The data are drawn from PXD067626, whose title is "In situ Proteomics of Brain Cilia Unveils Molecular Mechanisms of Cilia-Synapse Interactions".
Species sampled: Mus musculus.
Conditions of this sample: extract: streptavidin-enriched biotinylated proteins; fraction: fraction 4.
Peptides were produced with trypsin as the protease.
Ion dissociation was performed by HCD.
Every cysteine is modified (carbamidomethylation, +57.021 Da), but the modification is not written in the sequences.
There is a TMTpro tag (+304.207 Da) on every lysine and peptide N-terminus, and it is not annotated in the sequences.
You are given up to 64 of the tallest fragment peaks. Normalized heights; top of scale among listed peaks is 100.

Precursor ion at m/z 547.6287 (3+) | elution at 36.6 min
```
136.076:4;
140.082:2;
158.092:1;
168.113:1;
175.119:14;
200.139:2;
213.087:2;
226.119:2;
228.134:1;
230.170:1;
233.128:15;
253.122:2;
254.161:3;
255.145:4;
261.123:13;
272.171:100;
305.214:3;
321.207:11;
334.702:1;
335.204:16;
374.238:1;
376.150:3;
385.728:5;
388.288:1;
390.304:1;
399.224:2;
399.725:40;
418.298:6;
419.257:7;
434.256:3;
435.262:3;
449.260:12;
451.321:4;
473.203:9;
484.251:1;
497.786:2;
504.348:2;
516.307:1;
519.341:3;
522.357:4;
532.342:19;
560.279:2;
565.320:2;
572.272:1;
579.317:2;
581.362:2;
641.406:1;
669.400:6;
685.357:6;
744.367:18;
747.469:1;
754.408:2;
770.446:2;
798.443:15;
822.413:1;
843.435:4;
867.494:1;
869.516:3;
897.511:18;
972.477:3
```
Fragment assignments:
imm(Y)	136.076
y(1)-NH3	158.092
y(1)	175.119
int(PD)	213.087
int(PY-CO)	233.128
y(2)-H2O	254.161
y(2)-NH3	255.145
int(PY)	261.123
y(2)	272.171
cleaved tag	305.214
b(3)++	335.204
int(YPD)	376.150
b(4)++	399.725
b(1)	419.257
b(5)++	449.260
int(PYPD)	473.203
y(4)	484.251
b(6)++	497.786
a(2)	504.348
b(2)	532.342
b(7)++	579.317
a(3)	641.406
b(3)	669.400
b(9)++	685.357
y(6)	744.367
a(4)	770.446
b(4)	798.443
y(7)	843.435
a(5)	869.516
b(5)	897.511
y(8)	972.477
Interpretation: NLHEVPYPDPR
Estimated confidence: 0.99
PTMs: only the fixed ones | Molecular formula: C68[13C]7H114N18[15N]2O21 | Monoisotopic mass: 1639.8643 Da | Protein match: Heat shock 70 kDa protein 4L (Hspa4l, P48722) | Location: 448-458 | Precursor neutral mass: 1639.864 Da